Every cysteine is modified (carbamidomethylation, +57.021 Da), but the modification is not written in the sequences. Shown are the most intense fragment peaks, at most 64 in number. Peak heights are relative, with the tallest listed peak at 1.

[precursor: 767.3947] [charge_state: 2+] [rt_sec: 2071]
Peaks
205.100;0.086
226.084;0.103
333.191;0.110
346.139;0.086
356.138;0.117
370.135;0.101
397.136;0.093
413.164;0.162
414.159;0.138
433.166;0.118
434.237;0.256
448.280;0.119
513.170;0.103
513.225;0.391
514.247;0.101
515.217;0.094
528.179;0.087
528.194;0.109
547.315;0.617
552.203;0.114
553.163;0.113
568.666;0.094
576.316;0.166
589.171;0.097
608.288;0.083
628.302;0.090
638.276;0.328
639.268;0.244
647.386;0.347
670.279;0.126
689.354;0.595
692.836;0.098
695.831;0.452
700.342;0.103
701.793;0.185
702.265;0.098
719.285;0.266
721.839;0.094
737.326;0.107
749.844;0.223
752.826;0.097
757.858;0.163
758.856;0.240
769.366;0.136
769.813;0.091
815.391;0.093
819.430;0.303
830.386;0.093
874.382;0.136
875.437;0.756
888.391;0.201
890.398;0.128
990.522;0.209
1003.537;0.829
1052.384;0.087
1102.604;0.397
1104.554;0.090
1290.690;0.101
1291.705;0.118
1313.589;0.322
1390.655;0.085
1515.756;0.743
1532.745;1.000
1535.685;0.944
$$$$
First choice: DQTSVDELVITGTR
Probability: 0.99
PTMs: none | Elemental formula: C63H108N18O26 | Theoretical neutral mass: 1532.7682 Da | Protein: TonB-dependent outer membrane receptor (CCNA_01738, A0A0H3C848) | Taxon: Caulobacter vibrioides | Stretches of unproven order: D1-Q2, T3-S4, D6-L8, G12-R14
What each peak is: [(226.084, "b2-H2O"), (333.191, "y3"), (414.159, "b4-H2O"), (434.237, "y4"), (513.225, "b5-H2O"), (547.315, "y5"), (888.391, "b8"), (1003.537, "y9"), (1102.604, "y10"), (1290.690, "y12")]

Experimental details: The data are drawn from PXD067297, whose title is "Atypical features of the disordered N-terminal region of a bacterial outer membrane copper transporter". The sample material stems from Caulobacter vibrioides NA1000. Sample conditions: strain: NA1000; medium: PYE. The digesting enzyme was trypsin. Instrument: timsTOF Pro.